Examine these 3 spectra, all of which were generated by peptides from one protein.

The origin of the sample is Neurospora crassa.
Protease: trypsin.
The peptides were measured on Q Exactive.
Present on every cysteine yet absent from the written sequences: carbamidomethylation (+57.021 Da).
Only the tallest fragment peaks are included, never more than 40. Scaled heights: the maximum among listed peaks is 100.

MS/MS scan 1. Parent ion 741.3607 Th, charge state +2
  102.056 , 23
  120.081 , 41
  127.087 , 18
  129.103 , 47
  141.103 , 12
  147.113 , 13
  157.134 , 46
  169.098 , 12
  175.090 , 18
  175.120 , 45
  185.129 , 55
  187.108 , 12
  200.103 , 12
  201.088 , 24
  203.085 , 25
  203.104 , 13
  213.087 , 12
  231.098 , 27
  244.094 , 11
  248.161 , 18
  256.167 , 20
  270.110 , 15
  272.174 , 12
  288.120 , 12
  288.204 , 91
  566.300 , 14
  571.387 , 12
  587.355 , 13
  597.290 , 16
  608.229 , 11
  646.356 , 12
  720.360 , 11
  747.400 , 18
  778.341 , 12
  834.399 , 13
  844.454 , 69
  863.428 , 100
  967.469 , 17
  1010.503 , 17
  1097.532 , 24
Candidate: ALAESFPAEYDIR 90%
Marked peaks: 102.056 -> immonium E | 120.081 -> immonium F | 141.103 -> internal-PA-CO | 157.134 -> a2 | 169.098 -> internal-PA | 175.120 -> y1 | 185.129 -> b2 | 201.088 -> internal-AE | 256.167 -> b3 | 270.110 -> internal-AES-H2O | 288.120 -> internal-AES | 288.204 -> y2 | 566.300 -> y4 | 863.428 -> y7 | 1010.503 -> y8 | 1097.532 -> y9

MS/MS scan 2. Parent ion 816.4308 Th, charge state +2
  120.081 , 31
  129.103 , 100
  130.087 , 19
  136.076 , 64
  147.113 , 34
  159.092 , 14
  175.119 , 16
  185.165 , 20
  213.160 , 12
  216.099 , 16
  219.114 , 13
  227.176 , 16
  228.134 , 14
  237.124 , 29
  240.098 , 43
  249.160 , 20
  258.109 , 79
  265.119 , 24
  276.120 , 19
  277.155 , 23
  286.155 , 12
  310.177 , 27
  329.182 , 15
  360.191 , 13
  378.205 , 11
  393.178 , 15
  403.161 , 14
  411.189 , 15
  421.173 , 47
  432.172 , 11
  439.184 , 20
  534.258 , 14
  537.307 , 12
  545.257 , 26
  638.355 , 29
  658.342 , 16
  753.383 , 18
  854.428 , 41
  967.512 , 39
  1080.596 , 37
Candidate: SSTYILITDTNLYK 99%
Marked peaks: 129.103 -> y1-H2O | 130.087 -> y1-NH3 | 136.076 -> immonium Y | 147.113 -> y1 | 216.099 -> internal-TN | 227.176 -> internal-IL | 228.134 -> internal-NL | 237.124 -> internal-TY-CO | 249.160 -> internal-YI-CO | 258.109 -> b3-H2O | 265.119 -> internal-TY | 276.120 -> b3 | 277.155 -> internal-YI | 310.177 -> y2 | 329.182 -> internal-TNL | 360.191 -> internal-TYI-H2O | 378.205 -> internal-TYI | 411.189 -> a4 | 421.173 -> b4-H2O | 432.172 -> internal-TDTN | 439.184 -> b4 | 534.258 -> b5-H2O | 537.307 -> y4 | 638.355 -> y5 | 753.383 -> y6 | 854.428 -> y7 | 967.512 -> y8 | 1080.596 -> y9

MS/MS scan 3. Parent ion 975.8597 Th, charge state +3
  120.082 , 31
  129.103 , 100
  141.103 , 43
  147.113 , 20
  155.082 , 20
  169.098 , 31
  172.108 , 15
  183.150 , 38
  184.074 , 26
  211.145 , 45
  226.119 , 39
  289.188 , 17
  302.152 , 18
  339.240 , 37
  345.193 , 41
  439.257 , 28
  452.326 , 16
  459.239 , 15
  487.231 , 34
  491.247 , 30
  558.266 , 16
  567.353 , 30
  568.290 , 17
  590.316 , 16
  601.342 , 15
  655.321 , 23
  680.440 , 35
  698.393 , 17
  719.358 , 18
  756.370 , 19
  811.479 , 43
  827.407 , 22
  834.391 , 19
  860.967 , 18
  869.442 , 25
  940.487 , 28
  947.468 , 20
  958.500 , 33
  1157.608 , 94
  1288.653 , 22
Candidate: APGFGGASVTIPLKLDIMPLLDEVSDAAK 99%
Marked peaks: 120.082 -> immonium F | 129.103 -> y1-H2O | 141.103 -> a2 | 147.113 -> y1 | 155.082 -> internal-PG | 169.098 -> b2 | 183.150 -> internal-IP-CO | 211.145 -> internal-IP | 226.119 -> b3 | 289.188 -> y3 | 302.152 -> internal-PGF | 339.240 -> internal-PLK | 439.257 -> internal-PLLD | 452.326 -> internal-IPLK | 459.239 -> a6 | 487.231 -> b6 | 491.247 -> y5 | 558.266 -> b7 | 567.353 -> internal-PLKLD | 590.316 -> y6 | 680.440 -> internal-PLKLDI | 719.358 -> y7 | 827.407 -> b10-H2O | 834.391 -> y8 | 940.487 -> b11-H2O | 947.468 -> y9 | 958.500 -> b11 | 1157.608 -> y11 | 1288.653 -> y12

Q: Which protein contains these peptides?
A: Pentafunctional AROM polypeptide (aro-1, Q8X071).